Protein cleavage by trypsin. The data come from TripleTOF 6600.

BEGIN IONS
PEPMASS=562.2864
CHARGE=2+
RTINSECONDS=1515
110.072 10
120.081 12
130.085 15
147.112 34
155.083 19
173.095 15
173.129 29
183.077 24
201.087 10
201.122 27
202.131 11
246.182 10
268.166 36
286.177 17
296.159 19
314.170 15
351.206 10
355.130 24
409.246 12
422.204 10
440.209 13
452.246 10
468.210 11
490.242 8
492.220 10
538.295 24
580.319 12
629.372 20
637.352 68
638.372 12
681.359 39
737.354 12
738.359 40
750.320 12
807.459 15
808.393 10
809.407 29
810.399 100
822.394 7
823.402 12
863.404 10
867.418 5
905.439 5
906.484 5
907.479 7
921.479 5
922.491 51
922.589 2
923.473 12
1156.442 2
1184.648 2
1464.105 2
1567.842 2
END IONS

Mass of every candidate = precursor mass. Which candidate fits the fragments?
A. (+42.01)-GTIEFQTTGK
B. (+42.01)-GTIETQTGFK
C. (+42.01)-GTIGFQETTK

B fits best. Matched b and y ions per candidate: 6 for A, 9 for B and 5 for C.

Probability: 98%
Peak assignments:
| m/z | ion |
|---|---|
| 120.081 | imm(F) |
| 130.085 | y1-NH3 |
| 147.112 | y1 |
| 173.095 | a2 |
| 183.077 | b2-H2O |
| 201.087 | b2 |
| 286.177 | a3 |
| 296.159 | b3-H2O |
| 314.170 | b3 |
| 351.206 | y3 |
| 452.246 | y4 |
| 580.319 | y5 |
| 681.359 | y6 |
| 810.399 | y7 |
| 923.473 | y8 |
Probably co-isolated: EADGIVEYVK, 2+, precursor 561.79. Ions: y2 246.182, y3 409.246, y5 637.352, y7 807.459, y8 922.491